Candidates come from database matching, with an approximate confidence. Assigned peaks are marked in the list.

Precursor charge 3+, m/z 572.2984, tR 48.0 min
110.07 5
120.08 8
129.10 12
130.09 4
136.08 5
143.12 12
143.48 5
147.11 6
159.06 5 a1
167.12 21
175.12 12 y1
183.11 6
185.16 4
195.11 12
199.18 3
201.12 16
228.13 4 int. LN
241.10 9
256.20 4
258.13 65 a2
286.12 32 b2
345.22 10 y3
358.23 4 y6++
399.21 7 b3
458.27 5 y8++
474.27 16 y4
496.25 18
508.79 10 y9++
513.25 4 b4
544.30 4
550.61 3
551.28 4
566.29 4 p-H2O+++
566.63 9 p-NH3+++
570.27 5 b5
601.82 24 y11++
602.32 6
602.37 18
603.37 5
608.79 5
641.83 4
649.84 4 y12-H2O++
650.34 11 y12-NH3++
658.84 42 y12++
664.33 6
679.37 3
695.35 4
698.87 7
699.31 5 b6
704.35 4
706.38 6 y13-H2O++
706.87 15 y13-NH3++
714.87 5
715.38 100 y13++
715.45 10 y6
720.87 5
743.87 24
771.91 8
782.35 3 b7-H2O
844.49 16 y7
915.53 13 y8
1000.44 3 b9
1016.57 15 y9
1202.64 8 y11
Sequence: (+26)-C(cam)VLNGETAEIKEGIR [0.90]
Mods: an acetaldehyde adduct on the N-terminus and carbamidomethylation on C1 | Precursor mass error: +0.8 ppm | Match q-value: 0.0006 | Protein: Condensin complex subunit 1 (dpy-28, Q9U2M1) | Location: 707-721 | Taxon: Caenorhabditis elegans | Measured neutral mass: 1713.873 Da

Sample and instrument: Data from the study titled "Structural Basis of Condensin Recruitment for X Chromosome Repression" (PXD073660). The biological material was derived from Caenorhabditis elegans. The study asks how the C. elegans dosage compensation condensin IDC is recruited to the X chromosomes and identifies SDC-3 as an adaptor binding the DPY-27 elbow. Purified recombinant condensin IDC subcomplexes and SDC-3 fragments were cross-linked with BS3 and analysed by cross-linking mass spectrometry to support cryo-EM structural modelling. The sample: treatment: BS3 cross-linking; dose: 0.5 mM BS3; extract: in-gel trypsin digest of cross-linked bands. Proteins were subjected to digestion with trypsin. Instrument for these spectra: Orbitrap Ascend.